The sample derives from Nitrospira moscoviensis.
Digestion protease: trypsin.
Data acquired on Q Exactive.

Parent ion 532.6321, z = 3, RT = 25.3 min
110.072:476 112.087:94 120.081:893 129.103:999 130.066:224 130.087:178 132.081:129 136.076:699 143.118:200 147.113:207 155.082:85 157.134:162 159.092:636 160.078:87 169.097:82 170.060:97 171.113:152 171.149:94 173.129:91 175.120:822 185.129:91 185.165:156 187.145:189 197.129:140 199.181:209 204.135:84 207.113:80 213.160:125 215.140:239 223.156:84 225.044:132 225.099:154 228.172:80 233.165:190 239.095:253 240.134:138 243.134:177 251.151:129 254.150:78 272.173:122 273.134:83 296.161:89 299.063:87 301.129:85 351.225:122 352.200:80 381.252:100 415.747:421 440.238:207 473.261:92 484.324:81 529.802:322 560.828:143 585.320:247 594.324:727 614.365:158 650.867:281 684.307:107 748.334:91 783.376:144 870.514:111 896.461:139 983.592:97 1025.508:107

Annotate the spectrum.
175.120 (y(1) +R) | 351.225 (y(5)^2) | 415.747 (y(6)^2 +E) | 473.261 (y(7)^2 +D) | 529.802 (y(8)^2 +L) | 594.324 (y(9)^2 +E) | 650.867 (y(10)^2 +I) | 296.161 (b(3) +[Gln->pyro-Glu]-QAL) | 585.320 (y(9)-18^2) | 155.082 (a(2)) | 112.087 (Imm-R-17)

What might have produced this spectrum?
1. [Gln->pyro-Glu]-QALIELDEKELRR - confident

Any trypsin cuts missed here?
2 missed, following K9 and R12.